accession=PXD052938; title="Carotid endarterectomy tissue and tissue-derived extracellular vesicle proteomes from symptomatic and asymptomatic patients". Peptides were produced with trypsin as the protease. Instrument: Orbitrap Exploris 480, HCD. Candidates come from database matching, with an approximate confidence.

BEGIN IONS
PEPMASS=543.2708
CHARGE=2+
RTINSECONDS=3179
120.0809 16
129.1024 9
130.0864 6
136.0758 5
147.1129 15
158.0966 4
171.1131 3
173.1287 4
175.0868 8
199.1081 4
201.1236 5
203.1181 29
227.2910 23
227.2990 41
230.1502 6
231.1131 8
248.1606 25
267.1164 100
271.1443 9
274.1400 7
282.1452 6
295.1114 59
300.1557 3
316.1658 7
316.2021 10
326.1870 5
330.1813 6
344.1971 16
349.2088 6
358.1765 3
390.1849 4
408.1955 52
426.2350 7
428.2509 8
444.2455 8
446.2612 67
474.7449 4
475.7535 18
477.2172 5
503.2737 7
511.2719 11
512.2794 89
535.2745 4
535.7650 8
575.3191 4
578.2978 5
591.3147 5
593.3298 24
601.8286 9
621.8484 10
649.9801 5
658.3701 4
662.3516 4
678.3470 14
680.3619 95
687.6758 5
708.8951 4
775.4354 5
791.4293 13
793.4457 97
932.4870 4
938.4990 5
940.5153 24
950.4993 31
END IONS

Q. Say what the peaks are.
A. y1 at 147.1129 | y6 at 678.3470 | y7 at 791.4293 | y8 at 938.4990 | b2 at 295.1114 | b3 at 408.1955 | y1-H2O at 129.1024 | y1-NH3 at 130.0864 | b2-CH4SO at 231.1131 | b3-CH4SO at 344.1971 | b3-H2O at 390.1849 | a2 at 267.1164 | prec-CH4SO 2+ at 511.2719 | F immonium at 120.0809 | Y immonium at 136.0758

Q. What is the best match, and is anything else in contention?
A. {"M(ox)FIAAPYEK": "98%"}

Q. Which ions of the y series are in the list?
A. y1, y6, y7 and y8.

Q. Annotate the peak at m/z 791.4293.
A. m/z 791.4293 is identified as y7, representing the last 7 residues (IAAPYEK), charge 1+.

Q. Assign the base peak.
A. Identity of m/z 267.1164: a2 - the first 2 residues (MF), charge 1+, minus CO.